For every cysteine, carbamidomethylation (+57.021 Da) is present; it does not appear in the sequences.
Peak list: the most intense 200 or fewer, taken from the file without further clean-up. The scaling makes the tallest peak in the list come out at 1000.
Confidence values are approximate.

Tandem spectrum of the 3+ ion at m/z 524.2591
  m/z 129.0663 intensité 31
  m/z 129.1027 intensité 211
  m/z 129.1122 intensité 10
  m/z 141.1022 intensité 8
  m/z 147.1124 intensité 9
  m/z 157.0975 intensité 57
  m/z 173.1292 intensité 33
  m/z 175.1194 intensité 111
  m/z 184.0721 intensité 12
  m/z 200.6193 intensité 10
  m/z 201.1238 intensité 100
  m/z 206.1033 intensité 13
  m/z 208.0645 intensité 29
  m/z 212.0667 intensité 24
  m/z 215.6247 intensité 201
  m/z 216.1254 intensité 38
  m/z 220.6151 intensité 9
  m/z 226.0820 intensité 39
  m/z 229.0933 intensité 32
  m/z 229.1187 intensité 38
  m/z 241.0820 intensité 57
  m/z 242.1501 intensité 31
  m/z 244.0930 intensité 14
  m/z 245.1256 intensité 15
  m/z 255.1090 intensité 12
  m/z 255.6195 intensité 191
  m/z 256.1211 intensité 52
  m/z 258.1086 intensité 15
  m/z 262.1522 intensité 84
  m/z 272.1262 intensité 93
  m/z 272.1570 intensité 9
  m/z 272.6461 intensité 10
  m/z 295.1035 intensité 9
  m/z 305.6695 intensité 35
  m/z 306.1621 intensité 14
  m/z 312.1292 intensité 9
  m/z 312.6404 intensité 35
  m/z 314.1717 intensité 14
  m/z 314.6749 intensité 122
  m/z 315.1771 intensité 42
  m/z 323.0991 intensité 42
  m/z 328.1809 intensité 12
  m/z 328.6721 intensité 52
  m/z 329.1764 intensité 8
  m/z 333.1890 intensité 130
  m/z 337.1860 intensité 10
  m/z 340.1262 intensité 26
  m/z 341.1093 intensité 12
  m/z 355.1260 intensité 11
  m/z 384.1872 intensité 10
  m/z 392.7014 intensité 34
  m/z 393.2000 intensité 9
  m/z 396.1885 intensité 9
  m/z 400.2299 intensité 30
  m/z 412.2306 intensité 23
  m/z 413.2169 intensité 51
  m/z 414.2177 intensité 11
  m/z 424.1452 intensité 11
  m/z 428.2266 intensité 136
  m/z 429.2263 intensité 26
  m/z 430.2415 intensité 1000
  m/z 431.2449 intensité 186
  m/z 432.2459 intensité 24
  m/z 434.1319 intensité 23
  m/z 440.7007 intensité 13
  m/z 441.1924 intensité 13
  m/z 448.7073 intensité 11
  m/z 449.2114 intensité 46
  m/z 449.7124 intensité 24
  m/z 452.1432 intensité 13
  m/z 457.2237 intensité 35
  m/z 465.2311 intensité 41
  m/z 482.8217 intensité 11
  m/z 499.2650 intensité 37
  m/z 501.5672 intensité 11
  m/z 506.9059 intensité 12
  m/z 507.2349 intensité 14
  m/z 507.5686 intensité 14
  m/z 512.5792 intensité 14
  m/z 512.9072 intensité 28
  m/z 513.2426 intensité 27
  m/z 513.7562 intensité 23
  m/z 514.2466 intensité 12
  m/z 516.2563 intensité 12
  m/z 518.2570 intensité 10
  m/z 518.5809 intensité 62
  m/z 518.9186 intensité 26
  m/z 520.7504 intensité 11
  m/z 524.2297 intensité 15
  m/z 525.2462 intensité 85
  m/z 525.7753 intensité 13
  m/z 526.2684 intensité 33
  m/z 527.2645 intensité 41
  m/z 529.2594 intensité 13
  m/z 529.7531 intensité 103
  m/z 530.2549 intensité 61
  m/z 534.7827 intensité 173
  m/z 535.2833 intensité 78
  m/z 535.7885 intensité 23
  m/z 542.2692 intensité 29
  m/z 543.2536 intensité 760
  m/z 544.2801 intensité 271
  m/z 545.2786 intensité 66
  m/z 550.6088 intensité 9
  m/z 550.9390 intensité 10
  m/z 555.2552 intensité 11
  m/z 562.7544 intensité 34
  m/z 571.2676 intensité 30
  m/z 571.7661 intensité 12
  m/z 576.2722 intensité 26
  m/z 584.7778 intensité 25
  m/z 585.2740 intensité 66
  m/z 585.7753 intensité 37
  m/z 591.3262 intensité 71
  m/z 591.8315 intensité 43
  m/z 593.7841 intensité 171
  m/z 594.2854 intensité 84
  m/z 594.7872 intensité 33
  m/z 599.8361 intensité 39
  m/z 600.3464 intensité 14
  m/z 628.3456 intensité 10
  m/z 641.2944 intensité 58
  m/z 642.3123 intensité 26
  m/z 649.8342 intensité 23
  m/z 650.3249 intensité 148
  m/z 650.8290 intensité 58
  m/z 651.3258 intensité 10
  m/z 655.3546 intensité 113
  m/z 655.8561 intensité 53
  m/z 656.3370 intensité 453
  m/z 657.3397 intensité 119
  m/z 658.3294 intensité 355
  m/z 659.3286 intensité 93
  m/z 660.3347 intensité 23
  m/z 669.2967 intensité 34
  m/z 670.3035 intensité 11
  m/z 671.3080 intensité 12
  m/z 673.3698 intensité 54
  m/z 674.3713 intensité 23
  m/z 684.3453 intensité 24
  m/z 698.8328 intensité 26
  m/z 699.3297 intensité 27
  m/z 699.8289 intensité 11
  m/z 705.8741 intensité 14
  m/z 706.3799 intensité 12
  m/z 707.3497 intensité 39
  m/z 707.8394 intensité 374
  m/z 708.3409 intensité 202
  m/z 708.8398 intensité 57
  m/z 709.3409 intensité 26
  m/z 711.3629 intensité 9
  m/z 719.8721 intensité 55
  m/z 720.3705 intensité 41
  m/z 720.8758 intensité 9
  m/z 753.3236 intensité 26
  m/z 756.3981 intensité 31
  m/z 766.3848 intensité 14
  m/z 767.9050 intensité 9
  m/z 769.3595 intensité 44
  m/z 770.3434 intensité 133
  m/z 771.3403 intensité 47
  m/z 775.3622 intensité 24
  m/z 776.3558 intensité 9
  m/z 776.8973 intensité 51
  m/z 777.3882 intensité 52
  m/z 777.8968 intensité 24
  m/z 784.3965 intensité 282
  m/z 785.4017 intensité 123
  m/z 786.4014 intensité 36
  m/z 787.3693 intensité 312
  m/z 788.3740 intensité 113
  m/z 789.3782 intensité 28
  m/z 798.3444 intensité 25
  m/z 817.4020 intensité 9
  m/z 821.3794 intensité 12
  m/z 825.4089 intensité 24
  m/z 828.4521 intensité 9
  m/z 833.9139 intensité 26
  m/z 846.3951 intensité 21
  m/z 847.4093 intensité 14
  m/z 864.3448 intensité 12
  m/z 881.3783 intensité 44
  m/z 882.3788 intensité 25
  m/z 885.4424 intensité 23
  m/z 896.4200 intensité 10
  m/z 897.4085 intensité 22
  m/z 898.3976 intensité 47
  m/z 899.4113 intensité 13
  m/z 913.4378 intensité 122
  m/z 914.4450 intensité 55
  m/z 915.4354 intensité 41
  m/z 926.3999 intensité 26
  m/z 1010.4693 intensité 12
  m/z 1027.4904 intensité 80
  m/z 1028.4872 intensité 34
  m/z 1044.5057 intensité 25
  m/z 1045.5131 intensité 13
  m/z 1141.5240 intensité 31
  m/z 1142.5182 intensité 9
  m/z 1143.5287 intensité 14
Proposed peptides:
1) N[Deamidated]RGVDLQENNPASR: 0.99
Mods: deamidation on N1; Elemental formula: C62H103N23O25; Monoisotopic mass: 1569.7495 Da; Matched intensity: 64%; Source protein: Ras-related protein Rab-5C (RAB5C, P51148); Residues: 197-210; Organism: Homo sapiens; Precursor neutral mass: 1569.755 Da
Fragment annotation: 175.1194 [y(1) +R], 262.1522 [y(2) +S], 333.1890 [y(3) +A], 430.2415 [y(4) +P], 215.6247 [y(4)(2+)], 544.2801 [y(5) +N], 272.6461 [y(5)(2+)], 658.3294 [y(6) +N], 787.3693 [y(7) +E], 915.4354 [y(8) +Q], 650.3249 [y(12)(2+)], 428.2266 [b(4)], 543.2536 [b(5) +D], 656.3370 [b(6) +L], 328.6721 [b(6)(2+)], 784.3965 [b(7) +Q], 392.7014 [b(7)(2+)], 913.4378 [b(8) +E], 457.2237 [b(8)(2+)], 1027.4904 [b(9) +N], 1141.5240 [b(10) +N], 571.2676 [b(10)(2+)], 698.8328 [b(13)(2+) +PAS], 245.1256 [y(2)-17], 315.1771 [y(3)-18], 412.2306 [y(4)-18], 413.2169 [y(4)-17], 526.2684 [y(5)-18], 527.2645 [y(5)-17], 641.2944 [y(6)-17], 769.3595 [y(7)-18], 770.3434 [y(7)-17], 898.3976 [y(8)-17], 449.2114 [y(8)-18(2+)], 255.1090 [b(2)-17], 312.1292 [b(3)-17], 206.1033 [b(4)-17(2+)], 766.3848 [b(7)-18], 384.1872 [b(7)-17(2+)], 896.4200 [b(8)-17], 448.7073 [b(8)-17(2+)], 562.7544 [b(10)-17(2+)], 400.2299 [a(4)], 628.3456 [a(6)], 756.3981 [a(7)], 885.4424 [a(8)], 518.2570 [precursor-18(3+)], 518.5809 [precursor-17(3+)], 129.1027 [int. GV-28], 157.0975 [int. GV], 201.1238 [int. DL-28], 226.0820 [int. EN-18], 229.0933 [int. NN], 229.1187 [int. DL], 242.1501 [int. LQ], 244.0930 [int. EN], 258.1086 [int. QE], 272.1262 [int. GVD], 129.1122 [Imm-R], 216.1254 [y(4)(2+)+i], 329.1764 [b(6)(2+)+i], 393.2000 [b(7)(2+)+i], 414.2177 [y(4)-17+i], 429.2263 [b(4)+i], 431.2449 [y(4)+i], 432.2459 [y(4)+2i], 449.7124 [y(8)-18(2+)+i], 518.9186 [precursor-17(3+)+i], 545.2786 [y(5)+i], 571.7661 [b(10)(2+)+i], 650.8290 [y(12)(2+)+i], 651.3258 [y(12)(2+)+2i], 657.3397 [b(6)+i], 659.3286 [y(6)+i], 660.3347 [y(6)+2i], 699.3297 [b(13)(2+)+i], 699.8289 [b(13)(2+)+2i], 771.3403 [y(7)-17+i], 785.4017 [b(7)+i], 786.4014 [b(7)+2i], 788.3740 [y(7)+i], 789.3782 [y(7)+2i], 914.4450 [b(8)+i], 1028.4872 [b(9)+i], 1142.5182 [b(10)+i]

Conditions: The analysed material came from Homo sapiens. The proteins underwent trypsin digestion. Precursors were fragmented using HCD.